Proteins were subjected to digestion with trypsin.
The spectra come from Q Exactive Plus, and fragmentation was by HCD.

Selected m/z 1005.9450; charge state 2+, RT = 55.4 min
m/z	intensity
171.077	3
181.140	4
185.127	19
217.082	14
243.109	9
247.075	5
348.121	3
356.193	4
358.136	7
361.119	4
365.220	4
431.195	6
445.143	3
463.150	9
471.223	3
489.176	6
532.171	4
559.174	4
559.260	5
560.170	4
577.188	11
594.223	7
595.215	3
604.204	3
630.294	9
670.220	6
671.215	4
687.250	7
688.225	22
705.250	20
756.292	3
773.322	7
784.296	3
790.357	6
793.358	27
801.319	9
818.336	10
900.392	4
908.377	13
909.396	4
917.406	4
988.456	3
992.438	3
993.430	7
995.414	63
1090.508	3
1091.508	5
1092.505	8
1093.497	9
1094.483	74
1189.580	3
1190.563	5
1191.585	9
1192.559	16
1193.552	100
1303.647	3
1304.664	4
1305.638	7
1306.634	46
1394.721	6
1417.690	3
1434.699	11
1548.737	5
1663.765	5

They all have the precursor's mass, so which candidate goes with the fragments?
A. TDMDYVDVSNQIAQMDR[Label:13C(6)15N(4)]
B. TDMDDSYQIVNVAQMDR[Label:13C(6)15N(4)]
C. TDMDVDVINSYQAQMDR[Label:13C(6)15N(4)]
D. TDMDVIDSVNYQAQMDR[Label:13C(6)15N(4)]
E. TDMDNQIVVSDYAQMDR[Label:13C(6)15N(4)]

Chosen: E (TDMDNQIVVSDYAQMDR[Label:13C(6)15N(4)]).

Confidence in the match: firm
Annotation: 1193.552 y10, 1094.483 y9, 995.414 y8, 1306.634 y11, 793.358 y6, 688.225 b6-NH3, 705.250 b6, 185.127 y1, 217.082 b2, 908.377 y7, 577.188 b5, 1434.699 y12, 818.336 b7, 630.294 y5, 463.150 b4, 243.109 int. NQ, 358.136 int. DNQ, 431.195 y3, 489.176 int. MDNQ, 1548.737 y13, 559.260 y4, 1663.765 y14, 247.075 int. DM, 361.119 int. MDN, 560.170 b5-NH3, 356.193 int. NQI, 917.406 b8, 445.143 b4-H2O, 471.223 int. DNQI, 348.121 b3